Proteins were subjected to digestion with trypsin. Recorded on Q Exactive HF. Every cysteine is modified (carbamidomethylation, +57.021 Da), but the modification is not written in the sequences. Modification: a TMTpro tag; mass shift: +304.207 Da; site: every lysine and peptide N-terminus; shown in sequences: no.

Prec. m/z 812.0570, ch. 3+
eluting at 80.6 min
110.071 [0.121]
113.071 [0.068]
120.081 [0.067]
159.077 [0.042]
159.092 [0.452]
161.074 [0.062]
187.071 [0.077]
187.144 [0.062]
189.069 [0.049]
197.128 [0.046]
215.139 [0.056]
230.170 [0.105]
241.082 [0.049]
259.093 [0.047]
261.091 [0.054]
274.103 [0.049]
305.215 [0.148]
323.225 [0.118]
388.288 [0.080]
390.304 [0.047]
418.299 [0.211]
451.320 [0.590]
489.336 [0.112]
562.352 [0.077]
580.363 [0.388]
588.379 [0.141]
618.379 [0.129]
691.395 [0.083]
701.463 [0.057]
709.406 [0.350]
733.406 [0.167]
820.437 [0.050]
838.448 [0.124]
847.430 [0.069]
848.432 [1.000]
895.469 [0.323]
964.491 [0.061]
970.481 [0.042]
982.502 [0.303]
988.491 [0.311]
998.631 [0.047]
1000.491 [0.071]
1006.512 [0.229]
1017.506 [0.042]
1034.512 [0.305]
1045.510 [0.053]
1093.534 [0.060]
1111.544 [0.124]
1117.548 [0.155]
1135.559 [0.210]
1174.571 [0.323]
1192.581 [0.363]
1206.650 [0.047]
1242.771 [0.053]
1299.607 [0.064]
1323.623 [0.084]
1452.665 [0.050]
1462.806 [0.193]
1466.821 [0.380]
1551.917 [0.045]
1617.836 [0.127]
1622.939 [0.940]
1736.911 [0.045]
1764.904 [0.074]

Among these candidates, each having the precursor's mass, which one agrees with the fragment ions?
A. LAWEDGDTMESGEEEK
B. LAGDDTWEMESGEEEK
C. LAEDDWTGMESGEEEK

LAEDDWTGMESGEEEK, choice C. Counting the matched b and y ions gives 12 for A, 12 for B and 18 for C.

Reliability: very high
Fragment matches: 451.320 (y1), 580.363 (y2), 709.406 (y3), 838.448 (y4), 895.469 (y5), 982.502 (y6), 1111.544 (y7), 1299.607 (y9), 418.299 (b1), 489.336 (b2), 618.379 (b3), 733.406 (b4), 848.432 (b5), 1034.512 (b6), 1135.559 (b7), 1192.581 (b8), 1323.623 (b9), 1452.665 (b10), 562.352 (y2-H2O), 691.395 (y3-H2O), 820.437 (y4-H2O), 964.491 (y6-H2O), 1093.534 (y7-H2O), 1117.548 (b7-H2O), 1174.571 (b8-H2O), 390.304 (a1), 1006.512 (a6), 159.077 (internal TG), 161.074 (internal GM-CO), 187.071 (internal GE), 189.069 (internal GM), 241.082 (internal EE-H2O), 259.093 (internal EE), 261.091 (internal ME), 274.103 (internal ESG), 159.092 (imm W), 305.215 (intact tag)